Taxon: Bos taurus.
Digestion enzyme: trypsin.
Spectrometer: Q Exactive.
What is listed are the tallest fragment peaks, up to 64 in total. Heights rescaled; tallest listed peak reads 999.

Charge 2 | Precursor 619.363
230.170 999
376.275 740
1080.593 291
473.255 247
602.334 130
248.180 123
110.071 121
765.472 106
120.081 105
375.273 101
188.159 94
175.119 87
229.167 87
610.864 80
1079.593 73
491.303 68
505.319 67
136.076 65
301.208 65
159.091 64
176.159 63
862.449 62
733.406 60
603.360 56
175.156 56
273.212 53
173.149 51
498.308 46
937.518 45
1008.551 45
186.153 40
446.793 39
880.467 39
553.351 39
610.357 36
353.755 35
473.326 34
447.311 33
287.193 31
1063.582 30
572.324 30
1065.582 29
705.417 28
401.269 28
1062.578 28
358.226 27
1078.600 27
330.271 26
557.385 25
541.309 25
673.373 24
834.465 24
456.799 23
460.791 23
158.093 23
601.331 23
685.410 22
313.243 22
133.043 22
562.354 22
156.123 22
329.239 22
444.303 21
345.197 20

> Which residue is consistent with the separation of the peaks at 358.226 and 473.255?
Delta = 115.029; match: aspartate (D) (residue mass 115.027).

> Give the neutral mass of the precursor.
1236.711 Da, the result of (m/z minus 1.00728) times 2.

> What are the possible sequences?
(tmt)-AGDFLEK(tmt) - highly likely

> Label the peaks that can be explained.
y1 376.275, y2 505.319, y4 765.472, y6 937.518, b1 301.208, b2 358.226, b3 473.255, b5 733.406, b6 862.449, a1 273.212, a5 705.417, precursor-H2O++ 610.357, F immonium 120.081, intact tag 230.170

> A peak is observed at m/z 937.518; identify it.
m/z 937.518 is y6: the last 6 residues (GDFLEK), charge 1+.

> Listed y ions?
y1, y2, y4 and y6.